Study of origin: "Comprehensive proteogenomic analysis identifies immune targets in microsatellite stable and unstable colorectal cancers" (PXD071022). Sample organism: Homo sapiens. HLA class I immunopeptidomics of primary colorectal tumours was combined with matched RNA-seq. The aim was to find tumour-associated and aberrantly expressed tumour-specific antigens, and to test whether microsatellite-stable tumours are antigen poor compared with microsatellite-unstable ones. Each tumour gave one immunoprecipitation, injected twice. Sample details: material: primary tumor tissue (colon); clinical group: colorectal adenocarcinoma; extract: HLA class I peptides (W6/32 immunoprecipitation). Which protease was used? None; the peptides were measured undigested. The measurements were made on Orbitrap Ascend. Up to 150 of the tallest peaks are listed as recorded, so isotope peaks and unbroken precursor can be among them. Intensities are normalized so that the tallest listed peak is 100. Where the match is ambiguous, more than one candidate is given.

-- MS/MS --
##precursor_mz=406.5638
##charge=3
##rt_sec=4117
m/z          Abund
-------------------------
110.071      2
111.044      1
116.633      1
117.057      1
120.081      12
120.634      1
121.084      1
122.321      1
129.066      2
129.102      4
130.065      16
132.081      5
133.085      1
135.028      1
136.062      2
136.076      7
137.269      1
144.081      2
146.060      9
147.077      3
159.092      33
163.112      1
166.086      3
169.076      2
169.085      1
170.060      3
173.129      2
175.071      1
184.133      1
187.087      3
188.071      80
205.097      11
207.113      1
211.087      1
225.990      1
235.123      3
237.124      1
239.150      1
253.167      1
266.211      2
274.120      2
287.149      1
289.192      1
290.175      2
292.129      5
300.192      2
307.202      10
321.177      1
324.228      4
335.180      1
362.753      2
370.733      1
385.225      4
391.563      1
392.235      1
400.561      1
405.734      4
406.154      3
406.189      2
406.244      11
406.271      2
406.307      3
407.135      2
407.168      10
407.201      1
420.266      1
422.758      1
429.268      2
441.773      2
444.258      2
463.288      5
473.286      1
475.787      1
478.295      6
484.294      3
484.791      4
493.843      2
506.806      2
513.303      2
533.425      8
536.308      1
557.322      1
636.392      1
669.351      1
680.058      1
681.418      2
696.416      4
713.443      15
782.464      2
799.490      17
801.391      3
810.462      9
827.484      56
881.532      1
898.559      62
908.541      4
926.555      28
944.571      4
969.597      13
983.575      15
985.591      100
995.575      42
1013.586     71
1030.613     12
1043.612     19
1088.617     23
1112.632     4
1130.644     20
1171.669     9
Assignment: SSLRLRNVSW, probability 99%
Modified residues: none
Formula: C53H88N18O15
Error: +1.6 ppm
Explained intensity: 58%
Cleavages seen: 7 of 9
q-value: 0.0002
Protein match: Monocyte differentiation antigen CD14 (CD14, P08571)
Measured neutral mass: 1216.670 Da
Stretches of unproven order: L3-R4, L5-R6
Peak assignments:
mz,ion
205.097,y(1)
292.129,y(2)
1043.612,y(8)
1130.644,y(9)
175.071,b(2)
444.258,b(4)
713.443,b(6)
827.484,b(7)
926.555,b(8)
1013.586,b(9)
187.087,y(1)-18
274.120,y(2)-18
513.303,y(8)-18^2+
1112.632,y(9)-18
696.416,b(6)-17
810.462,b(7)-17
908.541,b(8)-18
995.575,b(9)-18
147.077,a(2)
799.490,a(7)
898.559,a(8)
985.591,a(9)
400.561,p-18^3+
159.092,Imm-W